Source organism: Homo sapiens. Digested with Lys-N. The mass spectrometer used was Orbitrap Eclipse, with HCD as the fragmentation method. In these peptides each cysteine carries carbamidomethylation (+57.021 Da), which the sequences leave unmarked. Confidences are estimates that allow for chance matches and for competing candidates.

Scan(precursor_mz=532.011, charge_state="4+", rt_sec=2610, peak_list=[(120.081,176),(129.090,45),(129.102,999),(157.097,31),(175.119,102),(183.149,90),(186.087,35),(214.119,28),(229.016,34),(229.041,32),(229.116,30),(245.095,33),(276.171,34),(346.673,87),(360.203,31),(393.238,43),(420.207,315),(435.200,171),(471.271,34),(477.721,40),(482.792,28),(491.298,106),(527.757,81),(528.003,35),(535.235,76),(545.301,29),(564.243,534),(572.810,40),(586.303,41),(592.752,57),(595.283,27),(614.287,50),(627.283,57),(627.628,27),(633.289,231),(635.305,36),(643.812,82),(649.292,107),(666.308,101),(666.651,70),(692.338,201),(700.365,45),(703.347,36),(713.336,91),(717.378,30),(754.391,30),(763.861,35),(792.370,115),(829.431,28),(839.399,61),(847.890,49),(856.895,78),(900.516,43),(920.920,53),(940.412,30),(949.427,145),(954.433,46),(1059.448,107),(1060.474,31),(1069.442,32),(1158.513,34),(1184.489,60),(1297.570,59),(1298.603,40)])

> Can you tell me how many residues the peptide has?
Number of residues: 19.

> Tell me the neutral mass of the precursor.
Take the m/z, subtract 1.00728, multiply what remains by 4, and you get 2124.015 Da.

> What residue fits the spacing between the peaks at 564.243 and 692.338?
The gap amounts to 128.095; the matching residue is lysine (K) at residue mass 128.095.

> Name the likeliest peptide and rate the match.
* KVGGAEGTKLDDDFKEMER (confident, 99%)

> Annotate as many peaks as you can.
VG-CO internal 129.102
y4+ 564.243
y6++ 420.207
y17+++ 633.289
y5+ 692.338
imm(F) 120.081
y3+ 435.200
y17++ 949.427
y13++ 792.370
y10++ 649.292
y1+ 175.119
y18+++ 666.308
y11++ 713.336
y5++ 346.673
b13++ 643.812
p-NH3++++ 527.757
y14++ 856.895
y8++ 535.235
y6+ 839.399
y9+ 1184.489
y10+ 1297.570
y9++ 592.752
y16++ 920.920
y16+++ 614.287
y14-H2O++ 847.890
y7+ 954.433
b8+ 700.365
b12++ 586.303
y7++ 477.721
b13-NH3++ 635.305
p-NH3++++ isotope 528.003
GGA internal 186.087
y12++ 763.861
b10++ 471.271
FK internal 276.171
VG internal 157.097
LD internal 229.116
y17-H2O++ 940.412
VGG internal 214.119
y15+++ 595.283